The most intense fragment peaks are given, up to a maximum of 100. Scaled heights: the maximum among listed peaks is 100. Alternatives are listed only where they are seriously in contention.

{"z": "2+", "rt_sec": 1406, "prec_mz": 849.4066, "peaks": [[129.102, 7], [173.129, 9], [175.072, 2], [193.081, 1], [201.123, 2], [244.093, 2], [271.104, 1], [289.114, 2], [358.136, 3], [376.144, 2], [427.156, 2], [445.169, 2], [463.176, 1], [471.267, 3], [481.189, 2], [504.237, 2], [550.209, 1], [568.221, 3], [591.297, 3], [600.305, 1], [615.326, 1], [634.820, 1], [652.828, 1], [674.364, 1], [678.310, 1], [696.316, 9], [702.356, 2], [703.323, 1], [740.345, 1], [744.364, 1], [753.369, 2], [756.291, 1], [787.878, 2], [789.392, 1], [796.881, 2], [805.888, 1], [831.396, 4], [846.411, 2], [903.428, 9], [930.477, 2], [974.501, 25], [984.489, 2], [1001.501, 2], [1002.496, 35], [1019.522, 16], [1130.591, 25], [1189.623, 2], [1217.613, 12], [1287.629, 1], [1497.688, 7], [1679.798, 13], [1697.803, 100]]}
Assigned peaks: 193.081 y(2)+; 481.189 y(6)+; 568.221 y(7)+; 696.316 y(8)+; 1497.688 y(18)+; 805.888 y(19)++; 201.123 b(2)+; 471.267 b(5)+; 615.326 b(7)+; 702.356 b(8)+; 789.392 b(9)+; 846.411 b(10)+; 903.428 b(11)+; 1002.496 b(12)+; 1130.591 b(13)+; 1217.613 b(14)+; 652.828 b(15)++; 753.369 b(18)++; 796.881 b(19)++; 175.072 y(2)-H2O+; 376.144 y(5)-H2O+; 463.176 y(6)-H2O+; 550.209 y(7)-H2O+; 678.310 y(8)-H2O+; 740.345 y(18)-H2O++; 984.489 b(12)-H2O+; 600.305 b(14)-H2O++; 1287.629 b(15)-NH3+; 744.364 b(18)-H2O++; 787.878 b(19)-H2O++; 173.129 a(2)+; 974.501 a(12)+; 1189.623 a(14)+; 1697.803 parent+; 289.114 int SSGG
Possible peptides:
1. SIGGRGSSSGGVKSSGGSSS 0.99
Molecular formula: C64H112N24O30 | Calculated mass: 1696.7976 Da | Precursor mass error: +0.6 ppm | Bond coverage: 14 of 19 | Organism: Homo sapiens | Precursor neutral mass: 1696.799 Da

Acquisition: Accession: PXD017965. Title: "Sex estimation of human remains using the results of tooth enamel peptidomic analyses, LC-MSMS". Organism of origin: Homo sapiens. Recorded for this sample: material: tooth enamel (archaeological remains). Prep note: protease digestion skipped. Note that the instrument was Q Exactive.